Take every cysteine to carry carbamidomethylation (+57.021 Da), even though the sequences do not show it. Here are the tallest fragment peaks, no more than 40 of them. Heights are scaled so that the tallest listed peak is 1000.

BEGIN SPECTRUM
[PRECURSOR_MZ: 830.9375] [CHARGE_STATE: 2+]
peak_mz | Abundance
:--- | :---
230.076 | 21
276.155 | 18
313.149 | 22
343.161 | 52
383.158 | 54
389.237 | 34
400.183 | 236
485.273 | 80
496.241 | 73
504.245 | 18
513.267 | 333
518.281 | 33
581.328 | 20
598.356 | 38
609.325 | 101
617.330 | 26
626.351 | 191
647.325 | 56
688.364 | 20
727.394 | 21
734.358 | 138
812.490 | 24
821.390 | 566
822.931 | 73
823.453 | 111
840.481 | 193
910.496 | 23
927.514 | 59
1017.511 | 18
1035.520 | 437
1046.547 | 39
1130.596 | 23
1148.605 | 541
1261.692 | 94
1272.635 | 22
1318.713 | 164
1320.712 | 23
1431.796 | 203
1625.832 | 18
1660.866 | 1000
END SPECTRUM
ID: DNLGIIK(hib)SSEEIEK (confidence 0.90)
Chemical formula: C71H121N17O28
Calculated mass: 1659.8567 Da
Precursor mass error: +2.3 ppm
Bonds covered: 11 of 13
Protein's organism: Mus musculus
Neutral mass: 1659.860 Da
Peak annotations: 230.076: b2 | 276.155: y2 | 343.161: b3 | 383.158: b4-17 | 389.237: y3 | 400.183: b4 | 485.273: a5 | 496.241: b5-17 | 513.267: b5 | 518.281: y4 | 598.356: a6 | 609.325: b6-17 | 626.351: b6 | 647.325: y5 | 734.358: y6 | 812.490: a7 | 821.390: y7 | 823.453: b7-17 | 840.481: b7 | 910.496: b8-17 | 927.514: b8 | 1017.511: y8-18 | 1035.520: y8 | 1130.596: y9-18 | 1148.605: y9 | 1261.692: y10 | 1272.635: b11 | 1318.713: y11 | 1431.796: y12 | 1660.866: parent

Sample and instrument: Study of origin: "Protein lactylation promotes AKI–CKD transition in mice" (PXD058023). This one is from Mus musculus. Recorded for this sample: material: kidney. Proteolysis was carried out with trypsin. The mass spectrometer used for acquisition was timsTOF Pro. The software merged each recognised isotope cluster into one peak at charge 1.